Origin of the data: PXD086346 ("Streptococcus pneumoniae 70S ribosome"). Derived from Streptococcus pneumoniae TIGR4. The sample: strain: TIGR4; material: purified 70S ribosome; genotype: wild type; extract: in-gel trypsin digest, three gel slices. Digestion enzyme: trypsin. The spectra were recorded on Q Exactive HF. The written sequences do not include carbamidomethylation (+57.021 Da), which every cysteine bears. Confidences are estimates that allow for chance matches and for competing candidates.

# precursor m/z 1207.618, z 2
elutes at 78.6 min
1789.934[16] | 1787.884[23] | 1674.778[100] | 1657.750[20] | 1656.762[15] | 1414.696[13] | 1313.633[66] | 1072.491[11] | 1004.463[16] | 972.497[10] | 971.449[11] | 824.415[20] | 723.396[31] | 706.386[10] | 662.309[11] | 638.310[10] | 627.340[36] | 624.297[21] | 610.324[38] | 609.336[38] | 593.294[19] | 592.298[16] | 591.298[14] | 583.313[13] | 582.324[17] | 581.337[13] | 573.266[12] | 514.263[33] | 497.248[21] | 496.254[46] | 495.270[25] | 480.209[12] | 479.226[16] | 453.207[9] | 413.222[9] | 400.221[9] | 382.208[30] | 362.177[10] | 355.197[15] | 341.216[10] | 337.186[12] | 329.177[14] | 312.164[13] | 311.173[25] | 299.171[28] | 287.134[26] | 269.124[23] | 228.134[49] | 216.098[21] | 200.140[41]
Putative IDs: {"NIANTILPYTPGSTFTVENAYK": 0.90}
Mods: none
Elemental formula: C110H168N26O35
Calculated mass: 2413.2165 Da
Intensity explained: 61%
Bonds covered: 9 of 21
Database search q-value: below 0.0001
Neutral mass: 2413.221 Da
Residues whose order the peaks leave open: N1-I2, N4-T5, P8-Y9, P11-F15, T16-V17, E18-K22
Labelled peaks: y15 = 1674.778; y12 = 1313.633; b2 = 228.134; b5-H2O = 496.254; a2 = 200.140; b6-NH3 = 610.324; b6-H2O = 609.336; b6 = 627.340; b5 = 514.263; b7-NH3 = 723.396; b3 = 299.171; int ANT = 287.134; y16 = 1787.884; int ANT-H2O = 269.124; int NT = 216.098; y5 = 624.297; y15-NH3 = 1657.750; y7 = 824.415; y13 = 1414.696; int IANT = 400.221